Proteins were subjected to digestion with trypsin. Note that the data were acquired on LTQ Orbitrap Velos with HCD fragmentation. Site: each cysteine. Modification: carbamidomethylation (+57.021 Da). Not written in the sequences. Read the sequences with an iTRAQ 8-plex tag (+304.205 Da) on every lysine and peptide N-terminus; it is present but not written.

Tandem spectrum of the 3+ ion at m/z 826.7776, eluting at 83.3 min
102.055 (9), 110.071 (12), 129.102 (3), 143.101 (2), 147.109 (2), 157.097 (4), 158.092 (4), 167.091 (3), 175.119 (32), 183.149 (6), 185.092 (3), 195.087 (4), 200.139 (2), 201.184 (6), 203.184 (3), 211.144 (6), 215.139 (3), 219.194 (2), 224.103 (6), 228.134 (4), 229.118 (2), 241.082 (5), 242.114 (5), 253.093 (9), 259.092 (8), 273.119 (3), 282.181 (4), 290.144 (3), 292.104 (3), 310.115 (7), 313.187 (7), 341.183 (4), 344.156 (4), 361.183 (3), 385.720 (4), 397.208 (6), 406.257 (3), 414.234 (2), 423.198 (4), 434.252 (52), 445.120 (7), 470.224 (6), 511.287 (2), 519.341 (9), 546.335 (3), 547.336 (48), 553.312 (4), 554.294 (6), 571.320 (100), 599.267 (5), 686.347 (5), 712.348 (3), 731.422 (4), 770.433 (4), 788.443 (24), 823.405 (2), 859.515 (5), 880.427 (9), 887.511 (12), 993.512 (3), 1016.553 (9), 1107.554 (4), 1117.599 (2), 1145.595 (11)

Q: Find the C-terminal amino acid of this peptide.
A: Arginine, symbol R.

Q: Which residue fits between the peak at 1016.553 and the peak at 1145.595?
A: Peak-to-peak difference 129.042; matches glutamate (E), residue mass 129.043.

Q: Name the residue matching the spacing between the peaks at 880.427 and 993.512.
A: Observed difference: 113.085. Matching residue: leucine or isoleucine (L/I). Residue mass: 113.084.

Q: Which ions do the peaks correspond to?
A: 571.320 (y5), 434.252 (b1), 547.336 (b2), 175.119 (y1), 788.443 (b5), 887.511 (b6), 110.071 (immonium H), 1145.595 (b8), 1016.553 (b7), 519.341 (a2), 880.427 (y8), 102.055 (immonium E), 253.093 (internal-HD), 259.092 (internal-EE), 310.115 (internal-GHD), 224.103 (internal-PSG-H2O), 183.149 (internal-LP-CO), 211.144 (internal-LP), 470.224 (internal-PSGVE), 397.208 (internal-DPLA), 599.267 (internal-PSGVEE), 686.347 (y6), 242.114 (internal-PSG), 241.082 (internal-EE-H2O), 859.515 (a6), 195.087 (internal-GH), 423.198 (internal-LGHD), 228.134 (internal-LN), 282.181 (internal-PLA), 344.156 (y3-NH3), 731.422 (b4), 553.312 (y5-H2O), 341.183 (internal-PSGV), 1107.554 (y10), 158.092 (y1-NH3), 157.097 (internal-GV), 770.433 (b5-H2O), 361.183 (y3), 406.257 (a1), 129.102 (internal-GV-CO), 993.512 (y9), 273.119 (y2-NH3), 290.144 (y2), 167.091 (internal-GH-CO), 185.092 (internal-PS), 823.405 (y7), 229.118 (internal-VE), 200.139 (internal-LN-CO), 1117.599 (a8)

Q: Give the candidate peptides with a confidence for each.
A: ELPSGVEELLNLGHDPLADR
Conf.: confident

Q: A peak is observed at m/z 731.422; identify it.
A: m/z 731.422 is due to b4, that is, the first 4 residues (ELPS), charge 1+.

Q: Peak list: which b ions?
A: b1, b2, b4, b5, b6, b7 and b8.